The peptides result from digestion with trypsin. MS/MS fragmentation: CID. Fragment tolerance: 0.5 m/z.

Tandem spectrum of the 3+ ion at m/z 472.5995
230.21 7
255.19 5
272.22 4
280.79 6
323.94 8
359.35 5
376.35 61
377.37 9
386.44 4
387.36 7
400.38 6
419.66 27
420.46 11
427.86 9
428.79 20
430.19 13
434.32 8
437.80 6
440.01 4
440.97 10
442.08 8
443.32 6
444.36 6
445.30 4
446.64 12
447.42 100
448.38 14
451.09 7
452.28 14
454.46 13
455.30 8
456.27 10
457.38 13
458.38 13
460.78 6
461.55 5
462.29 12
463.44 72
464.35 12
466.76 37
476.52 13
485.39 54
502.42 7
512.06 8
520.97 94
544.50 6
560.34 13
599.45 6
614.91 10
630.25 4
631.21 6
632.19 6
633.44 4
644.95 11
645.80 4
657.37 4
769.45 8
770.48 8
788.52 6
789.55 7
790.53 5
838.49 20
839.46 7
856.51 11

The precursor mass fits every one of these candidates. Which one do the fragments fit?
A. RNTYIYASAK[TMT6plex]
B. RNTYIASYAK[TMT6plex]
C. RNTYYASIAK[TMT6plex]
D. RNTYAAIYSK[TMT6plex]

RNTYYASIAK[TMT6plex], labeled C.

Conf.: 0.99
Matched peaks:
- y1, 376.35
- y1 isotope, 377.37
- b7 2+, 428.79
- y2, 447.42
- y2 isotope, 448.38
- precursor-H2O 3+, 466.76
- b8-H2O 2+, 476.52
- b8 2+, 485.39
- b9-H2O 2+, 512.06
- b9 2+, 520.97
- y3, 560.34
- b6, 769.45
- b7-H2O, 838.49
- b7, 856.51